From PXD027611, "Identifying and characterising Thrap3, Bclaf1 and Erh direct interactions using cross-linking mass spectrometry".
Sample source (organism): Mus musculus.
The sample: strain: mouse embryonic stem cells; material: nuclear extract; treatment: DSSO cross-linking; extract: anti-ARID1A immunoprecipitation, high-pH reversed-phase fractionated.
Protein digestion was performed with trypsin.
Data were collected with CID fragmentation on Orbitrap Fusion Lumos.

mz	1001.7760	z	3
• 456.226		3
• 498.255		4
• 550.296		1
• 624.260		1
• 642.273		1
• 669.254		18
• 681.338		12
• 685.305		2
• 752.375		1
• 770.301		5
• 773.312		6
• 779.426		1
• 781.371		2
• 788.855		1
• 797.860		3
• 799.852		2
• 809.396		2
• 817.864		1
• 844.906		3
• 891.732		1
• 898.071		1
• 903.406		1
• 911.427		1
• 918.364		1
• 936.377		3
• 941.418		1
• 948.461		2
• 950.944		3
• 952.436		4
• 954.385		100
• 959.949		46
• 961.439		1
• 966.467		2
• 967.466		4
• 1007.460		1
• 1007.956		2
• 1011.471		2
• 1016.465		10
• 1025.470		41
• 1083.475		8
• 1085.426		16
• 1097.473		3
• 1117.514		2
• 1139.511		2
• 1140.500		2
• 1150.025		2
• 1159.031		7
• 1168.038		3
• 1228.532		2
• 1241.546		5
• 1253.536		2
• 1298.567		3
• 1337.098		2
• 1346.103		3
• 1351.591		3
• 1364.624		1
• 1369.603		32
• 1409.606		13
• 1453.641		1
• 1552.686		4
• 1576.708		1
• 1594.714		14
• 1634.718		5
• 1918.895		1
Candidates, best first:
1. TEPGIGPEGNMGTGAPQPNLMPSTPDSGMY	very likely
Precursor error: -1.1 ppm
Bond coverage: 13 of 29
Cleavage: one end was not made by the enzyme
Fragment assignments: 456.226 [internal PNLM] | 498.255 [b5] | 550.296 [internal PQPNL] | 669.254 [y6] | 681.338 [internal PQPNLM] | 770.301 [y7] | 781.371 [b8] | 936.377 [y9-H2O] | 952.436 [b10] | 954.385 [y9] | 1083.475 [b11] | 1085.426 [y10] | 1140.500 [b12] | 1241.546 [b13] | 1298.567 [b14] | 1351.591 [b15-H2O] | 1369.603 [b15] | 1409.606 [y13] | 1576.708 [b17-H2O] | 1594.714 [b17] | 1634.718 [y15] | 1918.895 [b20]